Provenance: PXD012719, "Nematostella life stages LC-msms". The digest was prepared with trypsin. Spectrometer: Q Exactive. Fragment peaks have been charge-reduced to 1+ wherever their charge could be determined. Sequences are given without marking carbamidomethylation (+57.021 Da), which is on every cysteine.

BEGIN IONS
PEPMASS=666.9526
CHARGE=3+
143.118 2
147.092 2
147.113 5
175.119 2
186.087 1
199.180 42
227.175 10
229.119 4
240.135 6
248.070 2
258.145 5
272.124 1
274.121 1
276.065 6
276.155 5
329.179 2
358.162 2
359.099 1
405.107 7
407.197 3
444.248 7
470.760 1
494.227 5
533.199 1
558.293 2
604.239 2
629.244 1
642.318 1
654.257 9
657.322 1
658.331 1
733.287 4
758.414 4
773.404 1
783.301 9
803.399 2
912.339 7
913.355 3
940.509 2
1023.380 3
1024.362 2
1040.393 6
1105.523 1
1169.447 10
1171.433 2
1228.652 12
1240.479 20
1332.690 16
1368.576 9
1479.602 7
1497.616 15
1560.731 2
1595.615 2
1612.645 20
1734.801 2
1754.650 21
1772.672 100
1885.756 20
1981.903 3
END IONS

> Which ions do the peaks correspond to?
147.11: y1 +K; 276.16: y2 +E; 407.20: y3 +M; 494.23: y4 +S; 654.26: y5 +C; 783.30: y6 +E; 912.34: y7 +E; 1040.39: y8 +Q; 1169.45: y9 +E; 1240.48: y10 +A; 1368.58: y11 +K; 1497.62: y12 +E; 1612.65: y13 +D; 1772.67: y14 +C; 1885.76: y15 +L; 227.18: b2 +LL; 258.15: y2-H2O; 1023.38: y8-NH3; 1479.60: y12-H2O; 1595.62: y13-NH3; 1754.65: y14-H2O; 199.18: a2; 248.07: int. CS; 274.12: int. LC; 276.07: int. CD; 329.18: int. EKA; 405.11: int. CDE; 533.20: int. CDEK

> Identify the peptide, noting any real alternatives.
LLCDEKAEQEECSMEK
Posterior probability: 99%

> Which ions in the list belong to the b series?
b2.

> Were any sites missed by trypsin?
It contains 1, located after K6.